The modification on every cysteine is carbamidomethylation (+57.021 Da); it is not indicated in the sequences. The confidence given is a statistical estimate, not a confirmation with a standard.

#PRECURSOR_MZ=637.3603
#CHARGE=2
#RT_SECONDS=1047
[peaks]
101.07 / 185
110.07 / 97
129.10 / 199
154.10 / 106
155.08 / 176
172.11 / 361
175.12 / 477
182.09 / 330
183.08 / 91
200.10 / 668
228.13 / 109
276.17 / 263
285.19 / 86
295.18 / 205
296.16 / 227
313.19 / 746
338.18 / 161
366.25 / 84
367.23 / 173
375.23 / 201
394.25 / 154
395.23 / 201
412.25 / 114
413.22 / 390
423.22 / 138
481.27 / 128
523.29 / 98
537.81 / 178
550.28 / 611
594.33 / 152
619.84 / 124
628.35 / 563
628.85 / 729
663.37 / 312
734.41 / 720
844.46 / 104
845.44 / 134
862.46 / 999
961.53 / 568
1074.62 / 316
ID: QALVQAIHHTR (very high)
PTMs: none
Error: +0.7 ppm
Intensity explained: 89%
Cleavages seen: 9 of 10
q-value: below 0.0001
Organism: Myxococcus xanthus
Observed mass: 1272.706 Da
Identified fragments:
175.12 → y1
276.17 → y2
413.22 → y3
550.28 → y4
663.37 → y5
734.41 → y6
862.46 → y7
961.53 → y8
481.27 → y8(2+)
1074.62 → y9
537.81 → y9(2+)
200.10 → b2
313.19 → b3
412.25 → b4
845.44 → y7-NH3
423.22 → y7-NH3(2+)
182.09 → b2-H2O
183.08 → b2-NH3
295.18 → b3-H2O
296.16 → b3-NH3
394.25 → b4-H2O
395.23 → b4-NH3
523.29 → b5-NH3
594.33 → b6-NH3
101.07 → a1
172.11 → a2
285.19 → a3
628.35 → p-H2O(2+)
628.85 → p-NH3(2+)
228.13 → VQ internal
110.07 → imm(H)

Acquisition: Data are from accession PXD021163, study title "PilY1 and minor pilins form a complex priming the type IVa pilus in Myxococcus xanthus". Origin (species): Myxococcus xanthus DK 1622. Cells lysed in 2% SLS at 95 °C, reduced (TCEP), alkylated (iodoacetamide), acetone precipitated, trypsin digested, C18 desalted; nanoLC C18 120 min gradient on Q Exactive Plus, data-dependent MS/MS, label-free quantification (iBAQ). Sample details: strain: DK1622 derivative. Proteolytic enzyme: trypsin.